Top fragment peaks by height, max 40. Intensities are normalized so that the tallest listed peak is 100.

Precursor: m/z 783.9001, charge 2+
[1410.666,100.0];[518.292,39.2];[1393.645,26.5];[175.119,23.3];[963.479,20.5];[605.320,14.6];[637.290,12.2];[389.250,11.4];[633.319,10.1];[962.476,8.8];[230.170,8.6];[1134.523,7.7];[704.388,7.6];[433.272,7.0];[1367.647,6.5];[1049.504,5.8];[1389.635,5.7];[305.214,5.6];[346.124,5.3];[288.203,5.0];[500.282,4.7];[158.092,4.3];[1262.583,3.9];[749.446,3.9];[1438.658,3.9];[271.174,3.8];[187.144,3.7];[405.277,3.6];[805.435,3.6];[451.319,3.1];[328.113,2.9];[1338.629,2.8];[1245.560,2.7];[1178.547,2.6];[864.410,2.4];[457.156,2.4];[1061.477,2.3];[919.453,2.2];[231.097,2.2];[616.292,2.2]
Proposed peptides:
1. (+304.21)-QGDVTEDETIR - confident
Mods: a TMTpro tag on the N-terminus | Elemental formula: C58[13C]7H108N16[15N]2O26 | Precursor mass error: -0.1 ppm | Bonds covered: 9 of 10 | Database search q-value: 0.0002 | From protein: Vacuolar protein-sorting-associated protein 36 (Vps36, Q91XD6) | Position in protein: 206-216 | Precursor neutral mass: 1565.786 Da | Order taken from the database: G2-D3
Fragment assignments:
* 175.119 = y1
* 288.203 = y2
* 389.250 = y3
* 518.292 = y4
* 633.319 = y5
* 962.476 = y8
* 1134.523 = y10
* 433.272 = b1
* 605.320 = b3
* 704.388 = b4
* 805.435 = b5
* 1049.504 = b7
* 1178.547 = b8
* 158.092 = y1-NH3
* 271.174 = y2-NH3
* 500.282 = y4-H2O
* 616.292 = y5-NH3
* 405.277 = a1
* 231.097 = int TE
* 328.113 = int TED-H2O
* 346.124 = int TED
* 305.214 = tag ion

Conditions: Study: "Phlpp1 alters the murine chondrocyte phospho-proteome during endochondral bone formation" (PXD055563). Sample from Mus musculus. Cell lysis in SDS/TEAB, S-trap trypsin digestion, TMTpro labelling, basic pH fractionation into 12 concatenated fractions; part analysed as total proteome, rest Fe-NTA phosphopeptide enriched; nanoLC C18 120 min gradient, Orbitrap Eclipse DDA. Recorded for this sample: material: chondrocytes; extract: total protein (unenriched); fraction: 02. Protease for the digest: trypsin.